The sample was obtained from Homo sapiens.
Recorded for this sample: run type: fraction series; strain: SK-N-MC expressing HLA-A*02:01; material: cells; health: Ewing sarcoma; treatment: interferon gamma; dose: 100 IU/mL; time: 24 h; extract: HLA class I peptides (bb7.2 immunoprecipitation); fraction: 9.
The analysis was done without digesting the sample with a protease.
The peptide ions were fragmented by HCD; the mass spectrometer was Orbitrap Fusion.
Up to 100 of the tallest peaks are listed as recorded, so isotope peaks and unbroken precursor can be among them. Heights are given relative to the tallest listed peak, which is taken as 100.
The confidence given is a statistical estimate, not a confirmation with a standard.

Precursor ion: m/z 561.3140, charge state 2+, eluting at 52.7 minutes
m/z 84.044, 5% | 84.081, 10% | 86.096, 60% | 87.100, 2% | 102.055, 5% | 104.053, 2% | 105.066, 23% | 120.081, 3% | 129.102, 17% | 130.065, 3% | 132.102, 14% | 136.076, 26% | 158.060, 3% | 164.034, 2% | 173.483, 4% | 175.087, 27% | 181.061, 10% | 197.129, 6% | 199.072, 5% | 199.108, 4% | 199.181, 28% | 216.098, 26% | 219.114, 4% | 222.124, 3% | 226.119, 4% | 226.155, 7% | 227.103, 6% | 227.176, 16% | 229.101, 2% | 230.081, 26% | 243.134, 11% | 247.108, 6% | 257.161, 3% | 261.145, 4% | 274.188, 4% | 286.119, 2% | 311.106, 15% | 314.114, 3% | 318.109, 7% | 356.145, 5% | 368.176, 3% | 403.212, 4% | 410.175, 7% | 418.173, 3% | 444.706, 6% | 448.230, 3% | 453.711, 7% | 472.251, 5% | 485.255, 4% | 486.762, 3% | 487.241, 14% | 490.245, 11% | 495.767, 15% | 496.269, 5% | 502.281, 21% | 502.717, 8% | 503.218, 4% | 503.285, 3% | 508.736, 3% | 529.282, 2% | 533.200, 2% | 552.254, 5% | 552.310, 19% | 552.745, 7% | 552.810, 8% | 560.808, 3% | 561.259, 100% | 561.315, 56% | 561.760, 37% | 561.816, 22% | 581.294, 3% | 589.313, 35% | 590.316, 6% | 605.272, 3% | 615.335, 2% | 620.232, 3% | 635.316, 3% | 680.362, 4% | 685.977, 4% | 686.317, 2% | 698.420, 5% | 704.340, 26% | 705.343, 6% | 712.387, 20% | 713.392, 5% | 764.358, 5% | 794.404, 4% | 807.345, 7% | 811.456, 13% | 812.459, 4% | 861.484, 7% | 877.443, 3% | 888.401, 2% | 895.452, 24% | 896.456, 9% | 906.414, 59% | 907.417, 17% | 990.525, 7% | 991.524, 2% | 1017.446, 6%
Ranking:
1. LLTNKQYEL	99%
Monoisotopic mass: 1120.6128 Da
Error: +0.6 ppm
Share of listed intensity explained: 35%
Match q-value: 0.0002
Protein: Schlafen family member 5 (SLFN5, Q08AF3)
Residues: 555-563
Explained peaks: 84.044: immonium E-H2O; 84.081: immonium K-NH3; 86.096: immonium L/I; 87.100: immonium L/I M+1; 102.055: immonium E; 132.102: y1; 136.076: immonium Y; 199.181: a2; 227.176: b2; 243.134: y2-H2O; 261.145: y2; 448.230: y7(2+); 472.251: internal-TNKQ; 486.762: b8-H2O(2+); 495.767: b8(2+); 496.269: b8(2+) M+1; 552.310: parent-H2O(2+); 552.810: parent-H2O(2+) M+1; 561.315: parent(2+); 561.816: parent(2+) M+1; 680.362: y5; 698.420: b6; 794.404: y6; 861.484: b7; 877.443: y7-H2O; 895.452: y7; 896.456: y7 M+1; 990.525: b8; 991.524: b8 M+1
Probably mixed in: YM(ox)VPKPEEI (2+, m/z 561.28): 311.106: b2; 410.175: b3; 487.241: y4; 615.335: y5; 712.387: y6; 811.456: y7